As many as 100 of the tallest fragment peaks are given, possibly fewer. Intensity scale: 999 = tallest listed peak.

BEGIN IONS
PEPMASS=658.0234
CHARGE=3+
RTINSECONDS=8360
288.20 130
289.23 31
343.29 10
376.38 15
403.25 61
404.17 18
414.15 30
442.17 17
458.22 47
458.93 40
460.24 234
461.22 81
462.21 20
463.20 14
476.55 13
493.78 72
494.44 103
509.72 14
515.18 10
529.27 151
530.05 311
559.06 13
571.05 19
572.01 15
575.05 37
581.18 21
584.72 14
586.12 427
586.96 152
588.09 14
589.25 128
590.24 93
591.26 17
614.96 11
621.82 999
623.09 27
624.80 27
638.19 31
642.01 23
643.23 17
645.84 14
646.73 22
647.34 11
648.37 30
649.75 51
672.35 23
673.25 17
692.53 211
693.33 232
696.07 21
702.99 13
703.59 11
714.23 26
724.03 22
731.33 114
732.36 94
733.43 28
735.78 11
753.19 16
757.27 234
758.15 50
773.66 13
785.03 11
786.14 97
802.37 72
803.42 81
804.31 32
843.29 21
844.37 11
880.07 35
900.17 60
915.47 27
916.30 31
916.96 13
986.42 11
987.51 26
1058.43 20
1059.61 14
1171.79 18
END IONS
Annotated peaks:
y2 +LR: 288.20
y3 +D: 403.25
y4 +G: 460.24
y5 +E: 589.25
y7 +AA: 731.33
y8 +A: 802.37
b4: 672.35
b10 2+: 586.12
b11 2+ +A: 621.82
b13 2+ +AA: 692.53
b14 2+ +E: 757.27
y7-NH3: 714.23
y11 2+ or b9 2+: 529.27
y3 isotope: 404.17
y4 isotope: 461.22
Likeliest peptide: (tmt)-EEALTAAAALAAAEGDLR
Conf.: secure
Modifications: a TMT 6/10/11-plex tag on the N-terminus | Monoisotopic mass: 1971.0476 Da | Matched intensity: 54% | Bonds covered: 7 of 17 | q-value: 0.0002 | Measured neutral mass: 1971.048 Da

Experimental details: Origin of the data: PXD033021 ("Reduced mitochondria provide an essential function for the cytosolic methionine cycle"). This one is from Paratrimastix pyriformis. Recorded for this sample: material: cells; tmt channels: differential centrifugation subcellular fractions (LOPIT). The proteins underwent trypsin digestion. Spectra from Orbitrap Fusion, fragmentation method CID. The fragment scans are low resolution (about ±0.5 m/z).